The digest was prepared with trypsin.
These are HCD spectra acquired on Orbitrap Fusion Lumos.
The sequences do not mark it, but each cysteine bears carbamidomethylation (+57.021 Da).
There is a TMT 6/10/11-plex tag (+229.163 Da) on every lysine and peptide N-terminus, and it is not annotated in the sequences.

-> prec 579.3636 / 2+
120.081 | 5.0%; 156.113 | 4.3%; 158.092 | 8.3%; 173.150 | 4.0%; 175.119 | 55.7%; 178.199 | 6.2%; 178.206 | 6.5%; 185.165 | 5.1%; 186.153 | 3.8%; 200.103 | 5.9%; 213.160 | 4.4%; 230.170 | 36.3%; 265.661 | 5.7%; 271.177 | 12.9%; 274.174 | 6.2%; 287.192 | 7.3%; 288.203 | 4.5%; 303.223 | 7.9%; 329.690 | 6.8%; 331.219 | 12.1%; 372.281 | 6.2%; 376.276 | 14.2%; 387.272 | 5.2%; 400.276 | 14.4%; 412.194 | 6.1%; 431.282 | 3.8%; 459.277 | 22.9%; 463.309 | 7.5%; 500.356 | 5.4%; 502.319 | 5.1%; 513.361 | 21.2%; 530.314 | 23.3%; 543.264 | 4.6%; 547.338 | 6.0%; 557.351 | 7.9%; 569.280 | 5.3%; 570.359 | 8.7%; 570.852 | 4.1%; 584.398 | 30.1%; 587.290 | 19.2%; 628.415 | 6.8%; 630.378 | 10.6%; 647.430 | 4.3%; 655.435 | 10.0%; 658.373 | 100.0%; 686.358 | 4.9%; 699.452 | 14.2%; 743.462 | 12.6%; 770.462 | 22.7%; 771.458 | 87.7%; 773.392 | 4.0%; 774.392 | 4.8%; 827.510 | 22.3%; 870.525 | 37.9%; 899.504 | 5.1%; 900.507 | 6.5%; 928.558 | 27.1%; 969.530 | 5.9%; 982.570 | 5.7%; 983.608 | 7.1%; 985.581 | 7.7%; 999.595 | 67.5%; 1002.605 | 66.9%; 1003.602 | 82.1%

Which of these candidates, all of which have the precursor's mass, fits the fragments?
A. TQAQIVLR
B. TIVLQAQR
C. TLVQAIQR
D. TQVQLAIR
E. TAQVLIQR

The answer is A, TQAQIVLR. Matched b and y ions per candidate: 14 for A, 4 for B, 4 for C, 8 for D and 6 for E.

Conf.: 99%
Matched peaks: 158.092 [y1-NH3] | 175.119 [y1] | 185.165 [internal IV-CO] | 200.103 [internal QA] | 213.160 [internal IV] | 230.170 [intact tag] | 271.177 [y2-NH3] | 288.203 [y2] | 303.223 [a1] | 331.219 [b1] | 387.272 [y3] | 431.282 [a2] | 459.277 [b2] | 500.356 [y4] | 502.319 [a3] | 530.314 [b3] | 570.359 [prec-H2O(2+)] | 570.852 [prec-NH3(2+)] | 628.415 [y5] | 630.378 [a4] | 658.373 [b4] | 699.452 [y6] | 743.462 [a5] | 771.458 [b5] | 827.510 [y7] | 870.525 [b6] | 983.608 [b7]